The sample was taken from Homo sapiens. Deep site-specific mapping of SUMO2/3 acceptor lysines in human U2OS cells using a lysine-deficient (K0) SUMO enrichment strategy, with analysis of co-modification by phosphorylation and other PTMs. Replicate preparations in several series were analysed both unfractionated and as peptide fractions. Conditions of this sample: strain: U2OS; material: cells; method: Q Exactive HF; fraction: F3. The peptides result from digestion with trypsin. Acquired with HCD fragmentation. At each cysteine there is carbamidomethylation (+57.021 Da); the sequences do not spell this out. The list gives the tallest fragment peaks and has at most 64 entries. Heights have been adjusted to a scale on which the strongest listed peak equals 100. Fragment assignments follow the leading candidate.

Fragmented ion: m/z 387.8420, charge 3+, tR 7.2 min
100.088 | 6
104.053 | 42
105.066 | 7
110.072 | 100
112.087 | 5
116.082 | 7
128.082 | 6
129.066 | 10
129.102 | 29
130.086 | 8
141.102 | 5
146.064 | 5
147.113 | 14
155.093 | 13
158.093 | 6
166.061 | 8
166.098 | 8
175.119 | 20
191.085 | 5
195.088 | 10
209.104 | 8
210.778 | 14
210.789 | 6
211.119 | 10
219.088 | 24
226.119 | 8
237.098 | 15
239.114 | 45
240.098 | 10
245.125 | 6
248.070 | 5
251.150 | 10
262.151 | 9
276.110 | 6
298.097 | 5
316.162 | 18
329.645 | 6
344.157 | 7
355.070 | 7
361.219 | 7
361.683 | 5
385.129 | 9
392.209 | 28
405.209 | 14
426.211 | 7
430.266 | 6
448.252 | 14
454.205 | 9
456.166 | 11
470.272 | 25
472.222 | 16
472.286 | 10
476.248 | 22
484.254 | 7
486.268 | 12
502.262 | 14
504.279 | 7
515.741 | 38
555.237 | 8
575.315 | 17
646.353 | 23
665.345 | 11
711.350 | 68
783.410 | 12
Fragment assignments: y1 at 147.113, y4 at 405.209, y5 at 476.248, y6 at 575.315, y7 at 646.353, y8 at 783.410, y8(2+) at 392.209, y9(2+) at 472.222, y10(2+) at 515.741, y1-H2O at 129.102, y1-NH3 at 130.086, a2 at 191.085, internal SCH at 385.129, internal SCHA at 456.166, M immonium at 104.053, H immonium at 110.072
Potential peptides:
1) MSCHAVASGNK (99%)
Modified residues: only the fixed ones; Molecular formula: C45H76N16O16S2; Bond coverage: 8 of 10; Organism: Homo sapiens; Observed mass: 1160.504 Da